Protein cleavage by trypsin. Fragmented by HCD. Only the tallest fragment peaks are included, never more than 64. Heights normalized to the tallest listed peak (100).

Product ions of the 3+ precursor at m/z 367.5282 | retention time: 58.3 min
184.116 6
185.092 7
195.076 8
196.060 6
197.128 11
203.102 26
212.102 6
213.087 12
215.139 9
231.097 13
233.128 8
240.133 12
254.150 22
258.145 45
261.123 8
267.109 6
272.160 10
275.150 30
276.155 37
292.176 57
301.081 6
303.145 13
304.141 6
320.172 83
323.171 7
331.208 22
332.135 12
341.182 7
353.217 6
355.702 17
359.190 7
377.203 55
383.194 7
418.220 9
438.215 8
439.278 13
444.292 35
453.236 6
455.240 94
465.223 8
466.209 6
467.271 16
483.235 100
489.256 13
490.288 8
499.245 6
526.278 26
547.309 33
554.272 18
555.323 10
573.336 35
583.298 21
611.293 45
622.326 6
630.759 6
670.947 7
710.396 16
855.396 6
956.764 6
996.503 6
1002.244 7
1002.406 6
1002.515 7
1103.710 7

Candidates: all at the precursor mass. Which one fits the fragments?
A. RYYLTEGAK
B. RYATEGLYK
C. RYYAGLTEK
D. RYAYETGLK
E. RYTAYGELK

Best fit: C

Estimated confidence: very strong, 99%
Annotation: 276.155 (y2) | 377.203 (y3) | 490.288 (y4) | 547.309 (y5) | 320.172 (b2) | 483.235 (b3) | 554.272 (b4) | 611.293 (b5) | 258.145 (y2-H2O) | 359.190 (y3-H2O) | 303.145 (b2-NH3) | 465.223 (b3-H2O) | 466.209 (b3-NH3) | 292.176 (a2) | 455.240 (a3) | 526.278 (a4) | 583.298 (a5) | 197.128 (internal LT-H2O) | 203.102 (internal TE-CO) | 213.087 (internal TE-H2O) | 215.139 (internal LT) | 231.097 (internal TE) | 254.150 (internal GLT-H2O) | 272.160 (internal GLT)
Probably mixed in: LEM[+15.9949]HELGVR, charge 3, m/z 367.19; its peaks: 331.208 (y3) | 444.292 (y4) | 573.336 (y5) | 710.396 (y6)